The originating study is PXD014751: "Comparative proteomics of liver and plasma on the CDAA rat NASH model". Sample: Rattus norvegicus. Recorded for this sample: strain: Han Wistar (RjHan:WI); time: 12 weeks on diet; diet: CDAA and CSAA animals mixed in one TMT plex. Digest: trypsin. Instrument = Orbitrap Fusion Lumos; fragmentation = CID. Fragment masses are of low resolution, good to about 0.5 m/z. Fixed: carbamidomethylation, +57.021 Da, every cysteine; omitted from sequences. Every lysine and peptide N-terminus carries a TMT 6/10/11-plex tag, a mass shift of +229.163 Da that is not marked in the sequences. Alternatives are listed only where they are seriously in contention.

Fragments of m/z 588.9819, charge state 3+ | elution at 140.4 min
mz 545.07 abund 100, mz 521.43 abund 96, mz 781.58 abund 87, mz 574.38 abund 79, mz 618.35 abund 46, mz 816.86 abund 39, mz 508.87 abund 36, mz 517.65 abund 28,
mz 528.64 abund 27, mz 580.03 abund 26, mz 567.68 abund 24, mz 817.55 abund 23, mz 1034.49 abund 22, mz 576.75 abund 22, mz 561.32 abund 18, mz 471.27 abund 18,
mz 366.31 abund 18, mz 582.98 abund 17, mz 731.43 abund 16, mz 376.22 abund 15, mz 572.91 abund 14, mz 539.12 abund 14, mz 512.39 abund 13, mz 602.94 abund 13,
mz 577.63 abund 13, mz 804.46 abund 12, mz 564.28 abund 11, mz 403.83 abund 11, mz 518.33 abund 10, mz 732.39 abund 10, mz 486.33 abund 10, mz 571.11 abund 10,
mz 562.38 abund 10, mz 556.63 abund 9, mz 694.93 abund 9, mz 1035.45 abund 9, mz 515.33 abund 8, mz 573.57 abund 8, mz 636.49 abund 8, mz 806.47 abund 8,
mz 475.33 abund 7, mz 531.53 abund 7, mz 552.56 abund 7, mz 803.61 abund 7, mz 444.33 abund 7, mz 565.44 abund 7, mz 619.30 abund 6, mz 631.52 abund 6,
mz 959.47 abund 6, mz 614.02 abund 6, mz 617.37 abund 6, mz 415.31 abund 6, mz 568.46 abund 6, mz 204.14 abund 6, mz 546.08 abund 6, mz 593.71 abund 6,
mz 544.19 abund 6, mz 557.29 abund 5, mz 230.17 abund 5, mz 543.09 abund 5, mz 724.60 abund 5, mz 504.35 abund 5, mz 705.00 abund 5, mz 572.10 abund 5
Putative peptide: WVCETELGKAN
P(correct): 0.99
PTMs: only the fixed ones
Elemental formula: C72[13C]8H127N17[15N]2O23S
Calculated monoisotopic mass: 1763.9282 Da
Explained intensity: 43%
Bonds covered: 7 of 10
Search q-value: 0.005
Organism: Rattus norvegicus
Observed mass: 1763.924 Da
Peak assignments:
mz 545.07 abund 100 [unknown], mz 521.43 abund 96 [unknown], mz 781.58 abund 87 [b9^2], mz 574.38 abund 79 [b7^2], mz 618.35 abund 46 [y4], mz 816.86 abund 39 [b10^2], mz 508.87 abund 36 [b6-H2O^2], mz 517.65 abund 28 [b6^2],
mz 528.64 abund 27 [unknown], mz 580.03 abund 26 [unknown], mz 567.68 abund 24 [unknown], mz 817.55 abund 23 [unknown], mz 1034.49 abund 22 [b6], mz 576.75 abund 22 [unknown], mz 561.32 abund 18 [y3], mz 471.27 abund 18 [unknown],
mz 366.31 abund 18 [y5^2], mz 582.98 abund 17 [precursor-H2O^3], mz 731.43 abund 16 [y5], mz 376.22 abund 15 [unknown], mz 572.91 abund 14 [unknown], mz 539.12 abund 14 [unknown], mz 512.39 abund 13 [unknown], mz 602.94 abund 13 [b8^2],
mz 577.63 abund 13 [unknown], mz 804.46 abund 12 [b4], mz 564.28 abund 11 [unknown], mz 403.83 abund 11 [unknown], mz 518.33 abund 10 [unknown], mz 732.39 abund 10 [y5 iso1], mz 486.33 abund 10 [unknown], mz 571.11 abund 10 [unknown],
mz 562.38 abund 10 [unknown], mz 556.63 abund 9 [unknown], mz 694.93 abund 9 [unknown], mz 1035.45 abund 9 [b6 iso1], mz 515.33 abund 8 [b2], mz 573.57 abund 8 [unknown], mz 636.49 abund 8 [unknown], mz 806.47 abund 8 [unknown],
mz 475.33 abund 7 [unknown], mz 531.53 abund 7 [unknown], mz 552.56 abund 7 [unknown], mz 803.61 abund 7 [unknown], mz 444.33 abund 7 [b5-H2O^2], mz 565.44 abund 7 [unknown], mz 619.30 abund 6 [y4 iso1], mz 631.52 abund 6 [unknown],
mz 959.47 abund 6 [unknown], mz 614.02 abund 6 [unknown], mz 617.37 abund 6 [unknown], mz 415.31 abund 6 [unknown], mz 568.46 abund 6 [unknown], mz 204.14 abund 6 [y2], mz 546.08 abund 6 [unknown], mz 593.71 abund 6 [unknown],
mz 544.19 abund 6 [unknown], mz 557.29 abund 5 [unknown], mz 230.17 abund 5 [unknown], mz 543.09 abund 5 [unknown], mz 724.60 abund 5 [unknown], mz 504.35 abund 5 [unknown], mz 705.00 abund 5 [unknown], mz 572.10 abund 5 [unknown]